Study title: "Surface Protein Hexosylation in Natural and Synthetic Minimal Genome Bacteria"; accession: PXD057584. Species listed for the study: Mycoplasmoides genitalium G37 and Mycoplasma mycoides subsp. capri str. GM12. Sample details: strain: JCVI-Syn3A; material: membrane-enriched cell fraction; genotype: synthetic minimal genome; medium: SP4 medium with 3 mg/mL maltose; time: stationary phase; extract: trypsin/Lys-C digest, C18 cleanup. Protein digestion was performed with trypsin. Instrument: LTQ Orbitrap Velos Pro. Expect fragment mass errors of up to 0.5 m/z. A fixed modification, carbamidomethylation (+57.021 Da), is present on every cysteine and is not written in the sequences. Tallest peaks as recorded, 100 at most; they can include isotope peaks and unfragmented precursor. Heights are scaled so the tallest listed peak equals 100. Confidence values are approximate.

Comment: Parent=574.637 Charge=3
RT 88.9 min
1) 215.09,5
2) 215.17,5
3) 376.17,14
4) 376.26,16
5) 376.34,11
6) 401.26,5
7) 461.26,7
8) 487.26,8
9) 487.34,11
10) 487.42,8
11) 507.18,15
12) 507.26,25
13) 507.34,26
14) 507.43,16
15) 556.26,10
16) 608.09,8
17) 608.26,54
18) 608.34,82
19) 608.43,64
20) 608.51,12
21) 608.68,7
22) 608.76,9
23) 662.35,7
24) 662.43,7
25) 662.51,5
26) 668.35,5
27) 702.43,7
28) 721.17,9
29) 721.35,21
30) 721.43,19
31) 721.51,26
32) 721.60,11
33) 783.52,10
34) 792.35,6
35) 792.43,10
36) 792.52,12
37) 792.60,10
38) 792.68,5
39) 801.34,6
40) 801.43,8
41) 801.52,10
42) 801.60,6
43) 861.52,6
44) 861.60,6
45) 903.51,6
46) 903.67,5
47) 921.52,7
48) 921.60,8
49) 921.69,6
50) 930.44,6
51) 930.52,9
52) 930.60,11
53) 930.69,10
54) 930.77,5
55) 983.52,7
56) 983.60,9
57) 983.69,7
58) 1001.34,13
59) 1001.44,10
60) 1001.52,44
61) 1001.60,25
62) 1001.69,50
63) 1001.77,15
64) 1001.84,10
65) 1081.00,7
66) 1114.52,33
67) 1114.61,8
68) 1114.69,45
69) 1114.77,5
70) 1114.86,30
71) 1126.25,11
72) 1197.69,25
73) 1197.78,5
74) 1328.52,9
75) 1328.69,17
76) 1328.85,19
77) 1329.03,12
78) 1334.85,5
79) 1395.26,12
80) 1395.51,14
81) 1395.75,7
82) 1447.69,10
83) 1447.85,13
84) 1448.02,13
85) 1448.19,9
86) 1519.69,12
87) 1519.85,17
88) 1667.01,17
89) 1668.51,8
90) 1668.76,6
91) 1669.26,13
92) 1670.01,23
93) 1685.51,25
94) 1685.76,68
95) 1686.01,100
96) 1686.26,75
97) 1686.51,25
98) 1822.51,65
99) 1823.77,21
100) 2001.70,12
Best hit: IGTLSETVEAITMTQK
Estimated confidence: highly likely
Mods: none
Molecular formula: C73H128N18O27S
Intensity explained: 23%
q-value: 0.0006
From protein: Enolase (eno, Q6MTZ2)
Specificity: one end was not made by the enzyme
Explained peaks: y5 = 608.34; b10 = 1001.69; b11 = 1114.69; y6 = 721.51; y4 = 507.34; b12-H2O = 1197.69; b13-H2O = 1328.69; y3 = 376.26; b14 = 1447.85; y7 = 792.52; b9 = 930.60; b8-H2O = 783.52; b8 = 801.52; b12++ = 608.76; b10-H2O = 983.60; y8 = 921.60; y8++ = 461.26; b7 = 702.43; y8-H2O = 903.51; b8++ = 401.26